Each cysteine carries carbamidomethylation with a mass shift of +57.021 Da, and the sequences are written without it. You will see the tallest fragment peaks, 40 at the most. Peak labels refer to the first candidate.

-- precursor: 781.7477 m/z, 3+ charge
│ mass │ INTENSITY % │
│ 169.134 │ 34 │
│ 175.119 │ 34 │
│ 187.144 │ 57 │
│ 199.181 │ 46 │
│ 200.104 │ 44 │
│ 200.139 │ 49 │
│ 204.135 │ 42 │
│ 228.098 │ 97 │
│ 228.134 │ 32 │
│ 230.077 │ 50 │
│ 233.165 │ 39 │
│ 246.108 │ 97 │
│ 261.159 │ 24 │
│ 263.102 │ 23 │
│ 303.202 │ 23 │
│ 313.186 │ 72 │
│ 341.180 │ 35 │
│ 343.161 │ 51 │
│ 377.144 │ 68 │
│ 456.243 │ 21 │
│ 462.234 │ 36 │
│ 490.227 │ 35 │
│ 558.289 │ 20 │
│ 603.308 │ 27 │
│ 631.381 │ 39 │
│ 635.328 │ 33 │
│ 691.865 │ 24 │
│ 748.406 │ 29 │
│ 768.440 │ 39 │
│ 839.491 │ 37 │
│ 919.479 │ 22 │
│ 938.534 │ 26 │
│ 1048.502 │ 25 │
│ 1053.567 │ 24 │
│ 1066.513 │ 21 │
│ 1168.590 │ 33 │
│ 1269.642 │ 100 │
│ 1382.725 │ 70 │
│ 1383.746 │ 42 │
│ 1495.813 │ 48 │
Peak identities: 204.14 y2 +GK; 303.20 y3 +V; 631.38 y6 +AEK; 768.44 y7 +H; 938.53 y9 +VA; 1053.57 y10 +D; 1168.59 y11 +D; 1269.64 y12 +T; 635.33 y12++; 1382.73 y13 +I; 691.87 y13++; 1495.81 y14 +L; 748.41 y14++; 919.48 y17++ +DNI; 246.11 b3 +SGT; 228.10 b3-H2O; 341.18 b4-H2O; 200.14 int NI-CO; 228.13 int NI; 230.08 int DN; 233.17 int IF-CO; 261.16 int IF; 263.10 int FD; 343.16 int DNI; 377.14 int FDN; 456.24 int DNIL; 490.23 int IFDN
Possible identities:
1. SGTIFDNILITDDVAHAEKVGK [high]
Modified residues: none
Elemental formula: C103H167N27O35
Mass error: +4.0 ppm
Matched intensity: 70%
Bond coverage: 12 of 21
Protein: Calreticulin (DPMN_030533, A0A9D4RI67)
Residues: 324-345
Species: Dreissena polymorpha
Measured neutral mass: 2342.221 Da
Residues the ladder does not order: S1-T3, I4-F5, D6-I8, V14-A15, A17-K19, G21-K22

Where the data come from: The sample was sourced from Dreissena polymorpha. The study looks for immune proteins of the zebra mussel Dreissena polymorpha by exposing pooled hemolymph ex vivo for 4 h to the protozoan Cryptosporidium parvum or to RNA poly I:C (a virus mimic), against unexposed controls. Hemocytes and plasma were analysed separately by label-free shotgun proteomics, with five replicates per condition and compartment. The proteins had been digested by trypsin. Run on Q Exactive HF.